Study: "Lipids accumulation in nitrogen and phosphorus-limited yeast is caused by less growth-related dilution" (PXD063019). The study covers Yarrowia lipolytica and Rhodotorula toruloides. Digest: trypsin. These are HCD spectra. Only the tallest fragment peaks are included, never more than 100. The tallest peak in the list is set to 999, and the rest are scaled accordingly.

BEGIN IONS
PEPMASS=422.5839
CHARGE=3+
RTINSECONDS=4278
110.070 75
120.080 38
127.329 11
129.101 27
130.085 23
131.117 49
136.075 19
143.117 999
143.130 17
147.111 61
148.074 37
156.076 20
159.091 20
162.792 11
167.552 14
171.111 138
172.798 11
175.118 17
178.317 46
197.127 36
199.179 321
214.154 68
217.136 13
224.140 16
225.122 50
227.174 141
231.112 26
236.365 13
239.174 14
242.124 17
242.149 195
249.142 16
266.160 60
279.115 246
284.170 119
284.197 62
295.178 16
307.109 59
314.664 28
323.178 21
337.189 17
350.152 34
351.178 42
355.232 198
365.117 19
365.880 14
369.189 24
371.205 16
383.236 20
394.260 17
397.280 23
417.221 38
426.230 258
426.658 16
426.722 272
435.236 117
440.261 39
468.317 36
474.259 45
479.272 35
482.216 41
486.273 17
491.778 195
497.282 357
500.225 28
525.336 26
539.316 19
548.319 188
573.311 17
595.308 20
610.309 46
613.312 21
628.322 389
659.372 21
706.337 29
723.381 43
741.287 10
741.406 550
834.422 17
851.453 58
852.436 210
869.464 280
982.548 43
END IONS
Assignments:
immonium H	110.070
y1-H2O	129.101
y1-NH3	130.085
a2	143.117
y1	147.111
b2	171.111
int. IL-CO	199.179
int. LQ-CO	214.154
int. IL	227.174
int. LQ	242.149
y5++	249.142
y2-H2O	266.160
y2	284.170
b3	284.197
y6++	314.664
int. GGVH	351.178
int. LLQ	355.232
y10+++	365.880
y7++	371.205
y3	383.236
b4	397.280
y8-NH3++	426.722
y8++	435.236
y4	440.261
int. ILLQ	468.317
int. LQLM	486.273
y9++	491.778
y5	497.282
b5	525.336
y10++	548.319
y6	628.322
y7	741.406
y8-NH3	852.436
y8	869.464
y9	982.548
Peptide: GILLQLMGGVHK, secure, 99%
Formula: C57H100N16O14S; Calculated monoisotopic mass: 1264.7326 Da; Precursor mass error: -2.1 ppm; Matched intensity: 76%; Backbone bonds with an ion: 10 of 11; Observed mass: 1264.730 Da; Order not fixed by the main ion series: G1-I2